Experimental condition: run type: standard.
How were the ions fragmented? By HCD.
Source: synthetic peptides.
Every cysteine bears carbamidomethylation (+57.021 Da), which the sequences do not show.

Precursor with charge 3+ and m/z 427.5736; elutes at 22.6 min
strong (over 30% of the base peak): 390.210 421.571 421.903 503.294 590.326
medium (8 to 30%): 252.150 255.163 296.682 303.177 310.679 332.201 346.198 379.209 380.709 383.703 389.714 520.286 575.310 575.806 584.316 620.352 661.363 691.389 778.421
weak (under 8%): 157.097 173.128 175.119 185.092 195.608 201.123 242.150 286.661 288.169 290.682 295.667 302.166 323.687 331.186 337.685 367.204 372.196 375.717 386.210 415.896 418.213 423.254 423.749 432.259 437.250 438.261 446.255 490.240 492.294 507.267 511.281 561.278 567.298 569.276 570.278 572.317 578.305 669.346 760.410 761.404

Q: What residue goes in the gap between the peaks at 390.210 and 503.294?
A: Observed 113.084, residue mass 113.084, matched to leucine or isoleucine (L/I).

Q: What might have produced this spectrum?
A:
  LQHLQASLSQR: 0.99

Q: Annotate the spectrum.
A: int. SL-CO (173.128) | y1 (175.119) | y3 2+ (195.608) | int. SL (201.123) | b2 (242.150) | y4 2+ (252.150) | y5-H2O 2+ (286.661) | y5 2+ (295.667) | b5-NH3 2+ (302.166) | y2 (303.177) | b5 2+ (310.679) | y6 2+ (331.186) | b6-NH3 2+ (337.685) | b6 2+ (346.198) | y3-H2O (372.196) | b3 (379.209) | b7-H2O 2+ (380.709) | y7-H2O 2+ (386.210) | b7 2+ (389.714) | y3 (390.210) | prec-H2O 3+ (421.571) | prec-NH3 3+ (421.903) | b8-H2O 2+ (437.250) | b8 2+ (446.255) | b4 (492.294) | y4 (503.294) | int. QHLQ (507.267) | y9-H2O 2+ (511.281) | y9 2+ (520.286) | y5-H2O (572.317) | y10-H2O 2+ (575.310) | y10-NH3 2+ (575.806) | y10 2+ (584.316) | y5 (590.326) | b5 (620.352) | y6 (661.363) | b6 (691.389) | b7-H2O (760.410) | b7 (778.421)

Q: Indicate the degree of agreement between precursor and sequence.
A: Calculated m/z 427.5738 implies an error of -0.6 ppm.

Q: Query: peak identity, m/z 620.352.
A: m/z 620.352 represents b5, namely the first 5 residues (LQHLQ), charge 1+.

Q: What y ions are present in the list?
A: y1, y2, y3, y4, y5, y6, y9 and y10.